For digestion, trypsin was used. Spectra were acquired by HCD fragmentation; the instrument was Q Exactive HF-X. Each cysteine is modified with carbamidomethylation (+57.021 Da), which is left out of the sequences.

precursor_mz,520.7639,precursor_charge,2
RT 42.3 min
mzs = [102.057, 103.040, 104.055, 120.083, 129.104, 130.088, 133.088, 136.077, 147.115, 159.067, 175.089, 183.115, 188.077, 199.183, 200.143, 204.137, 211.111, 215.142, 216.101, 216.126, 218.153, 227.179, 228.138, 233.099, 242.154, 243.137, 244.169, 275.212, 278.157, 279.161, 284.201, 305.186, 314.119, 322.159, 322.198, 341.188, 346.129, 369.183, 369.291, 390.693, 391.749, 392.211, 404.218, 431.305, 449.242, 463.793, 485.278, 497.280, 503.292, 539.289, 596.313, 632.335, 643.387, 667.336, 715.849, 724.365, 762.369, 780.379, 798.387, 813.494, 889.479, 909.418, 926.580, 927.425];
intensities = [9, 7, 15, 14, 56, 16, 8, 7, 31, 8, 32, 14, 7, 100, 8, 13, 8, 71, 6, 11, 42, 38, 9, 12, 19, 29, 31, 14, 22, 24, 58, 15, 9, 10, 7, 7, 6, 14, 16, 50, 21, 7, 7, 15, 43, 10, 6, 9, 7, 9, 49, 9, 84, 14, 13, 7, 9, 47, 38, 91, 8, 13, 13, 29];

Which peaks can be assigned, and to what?
m/z 147.115: y(1)
m/z 204.137: y(2)
m/z 305.186: y(3)
m/z 449.242: y(5)
m/z 596.313: y(6)
m/z 798.387: y(7)
m/z 243.137: b(2)
m/z 129.104: y(1)-H2O
m/z 130.088: y(1)-NH3
m/z 780.379: y(7)-H2O
m/z 390.693: y(7)-H2O^2
m/z 909.418: y(8)-H2O
m/z 215.142: a(2)
m/z 102.057: immonium E
m/z 120.083: immonium F

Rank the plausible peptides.
- IEW[Oxidation]FGSTGK (confidence 90%)

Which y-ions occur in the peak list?
y1, y2, y3, y5, y6 and y7.

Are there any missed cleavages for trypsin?
No, none.

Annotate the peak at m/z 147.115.
m/z 147.115: y(1), the last residue (K), charge 1+.